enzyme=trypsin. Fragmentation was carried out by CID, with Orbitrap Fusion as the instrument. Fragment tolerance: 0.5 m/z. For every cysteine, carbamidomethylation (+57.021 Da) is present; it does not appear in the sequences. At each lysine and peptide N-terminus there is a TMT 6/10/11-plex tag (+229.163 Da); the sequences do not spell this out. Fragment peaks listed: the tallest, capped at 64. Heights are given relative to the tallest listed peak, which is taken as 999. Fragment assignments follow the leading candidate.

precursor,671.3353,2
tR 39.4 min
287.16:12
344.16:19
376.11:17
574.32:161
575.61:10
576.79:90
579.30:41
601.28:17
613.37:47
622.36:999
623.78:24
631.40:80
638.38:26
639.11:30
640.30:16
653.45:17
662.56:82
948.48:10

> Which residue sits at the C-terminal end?
K, that is, lysine.

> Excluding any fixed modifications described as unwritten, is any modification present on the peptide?
Yes, this peptide carries phosphorylation on S5.

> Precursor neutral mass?
(m/z − 1.00728) × 2 = 1340.656 Da.

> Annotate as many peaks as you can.
574.32 y3 +PTK
287.16 b1 +G
344.16 b2 +G
601.28 b4 +PC
622.36 prec-H3PO4++
662.56 prec-H2O++

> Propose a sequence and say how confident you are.
GGPCS[Phospho]PTK (confidence 99%)

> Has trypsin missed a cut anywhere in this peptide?
It has none.

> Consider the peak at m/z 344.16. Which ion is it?
Ion b2 is the peak at m/z 344.16: the first 2 residues (GG), charge 1+.